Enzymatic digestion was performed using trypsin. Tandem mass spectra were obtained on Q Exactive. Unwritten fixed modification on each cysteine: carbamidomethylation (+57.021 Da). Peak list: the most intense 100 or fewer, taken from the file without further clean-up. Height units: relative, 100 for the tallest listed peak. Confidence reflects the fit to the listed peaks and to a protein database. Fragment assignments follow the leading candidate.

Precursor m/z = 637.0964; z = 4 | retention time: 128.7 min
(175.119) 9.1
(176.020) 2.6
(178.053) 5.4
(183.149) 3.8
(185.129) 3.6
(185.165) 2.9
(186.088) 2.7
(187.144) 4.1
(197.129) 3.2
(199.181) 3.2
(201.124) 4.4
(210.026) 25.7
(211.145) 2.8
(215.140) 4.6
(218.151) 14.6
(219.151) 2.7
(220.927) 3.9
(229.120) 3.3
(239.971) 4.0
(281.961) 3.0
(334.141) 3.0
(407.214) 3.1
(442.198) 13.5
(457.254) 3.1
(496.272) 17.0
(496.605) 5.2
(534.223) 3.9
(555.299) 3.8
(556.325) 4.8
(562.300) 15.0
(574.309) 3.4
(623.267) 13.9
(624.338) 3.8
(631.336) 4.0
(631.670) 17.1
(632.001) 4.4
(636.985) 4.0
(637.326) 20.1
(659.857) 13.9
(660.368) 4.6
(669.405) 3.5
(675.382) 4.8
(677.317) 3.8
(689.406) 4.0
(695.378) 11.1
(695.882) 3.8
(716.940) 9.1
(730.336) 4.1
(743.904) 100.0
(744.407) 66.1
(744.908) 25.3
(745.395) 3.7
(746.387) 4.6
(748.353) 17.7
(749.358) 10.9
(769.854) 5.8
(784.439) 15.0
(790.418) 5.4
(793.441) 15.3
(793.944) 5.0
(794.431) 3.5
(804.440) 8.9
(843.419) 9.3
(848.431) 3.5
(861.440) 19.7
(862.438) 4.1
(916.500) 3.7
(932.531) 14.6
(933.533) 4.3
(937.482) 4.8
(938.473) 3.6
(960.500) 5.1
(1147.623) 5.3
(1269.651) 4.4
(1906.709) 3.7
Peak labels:
- 218.151: y2 +AK
- 689.406: y7
- 804.440: y8 +D
- 932.531: y9 +K
- 624.338: y12^2 +SDI
- 659.857: y13^2 +A
- 695.378: y14^2 +A
- 743.904: y15^2 +P
- 496.272: y15^3
- 793.441: y16^2 +V
- 215.140: b2 +LT
- 677.317: b6
- 748.353: b7 +A
- 861.440: b8 +L
- 960.500: b9 +V
- 201.124: y2-17
- 784.439: y16-18^2
- 197.129: b2-18
- 730.336: b7-18
- 843.419: b8-18
- 187.144: a2
- 185.129: internal AL
- 229.120: internal DI
- 334.141: internal GEF
- 442.198: internal PAASD
- 496.605: y15^3 isotope
- 695.882: y14^2 isotope
- 744.407: y15^2 isotope
- 744.908: y15^2 2nd isotope
- 749.358: b7 isotope
- 793.944: y16^2 isotope
- 862.438: b8 isotope
- 933.533: y9 isotope
Match: LTGEFEALVVPAASDIKDMAGLVAK [0.99]
PTMs: none
Molecular formula: C114H189N27O36S
Precursor mass error: +2.2 ppm
Share of listed intensity explained: 64%
Backbone bonds with an ion: 13 of 24
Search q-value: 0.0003